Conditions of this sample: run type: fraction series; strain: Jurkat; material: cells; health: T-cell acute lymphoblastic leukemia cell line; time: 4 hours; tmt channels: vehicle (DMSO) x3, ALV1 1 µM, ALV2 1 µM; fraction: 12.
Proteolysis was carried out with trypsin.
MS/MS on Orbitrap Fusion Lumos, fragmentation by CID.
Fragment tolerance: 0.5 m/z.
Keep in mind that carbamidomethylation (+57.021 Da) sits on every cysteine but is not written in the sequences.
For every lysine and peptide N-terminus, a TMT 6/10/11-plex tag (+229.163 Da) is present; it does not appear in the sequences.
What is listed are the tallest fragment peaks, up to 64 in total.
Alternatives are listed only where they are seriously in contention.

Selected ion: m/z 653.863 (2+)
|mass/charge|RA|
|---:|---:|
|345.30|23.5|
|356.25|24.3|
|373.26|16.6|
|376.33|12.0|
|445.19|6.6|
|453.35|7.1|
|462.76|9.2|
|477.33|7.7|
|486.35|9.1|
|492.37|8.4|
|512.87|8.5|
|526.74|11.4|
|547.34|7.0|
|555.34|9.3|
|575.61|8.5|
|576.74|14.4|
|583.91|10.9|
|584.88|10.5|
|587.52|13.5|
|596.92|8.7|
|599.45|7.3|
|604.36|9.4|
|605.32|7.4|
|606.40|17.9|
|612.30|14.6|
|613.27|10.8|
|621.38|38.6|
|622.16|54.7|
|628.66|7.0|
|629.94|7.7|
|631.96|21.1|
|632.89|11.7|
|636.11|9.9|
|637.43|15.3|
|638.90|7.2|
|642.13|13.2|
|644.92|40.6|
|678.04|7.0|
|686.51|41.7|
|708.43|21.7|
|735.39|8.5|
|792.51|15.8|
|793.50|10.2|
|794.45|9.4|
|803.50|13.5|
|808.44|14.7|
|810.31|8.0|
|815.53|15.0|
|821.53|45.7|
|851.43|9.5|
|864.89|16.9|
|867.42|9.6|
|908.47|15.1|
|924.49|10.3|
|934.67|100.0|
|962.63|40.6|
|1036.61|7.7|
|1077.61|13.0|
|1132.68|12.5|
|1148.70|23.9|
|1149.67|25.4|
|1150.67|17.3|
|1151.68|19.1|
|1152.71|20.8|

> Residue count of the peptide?
9 amino acid residues.

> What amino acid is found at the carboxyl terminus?
Arginine [R].

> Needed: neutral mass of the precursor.
(m/z − 1.00728) × 2 = 1305.711 Da.

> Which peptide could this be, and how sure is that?
DFESILPTR, 0.99

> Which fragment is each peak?
345.30 (b1) | 356.25 (y3-NH3) | 373.26 (y3) | 486.35 (y4) | 492.37 (b2) | 599.45 (y5) | 621.38 (b3) | 644.92 (p-H2O 2+) | 686.51 (y6) | 708.43 (b4) | 803.50 (b5-H2O) | 815.53 (y7) | 821.53 (b5) | 934.67 (b6) | 962.63 (y8) | 1132.68 (b8)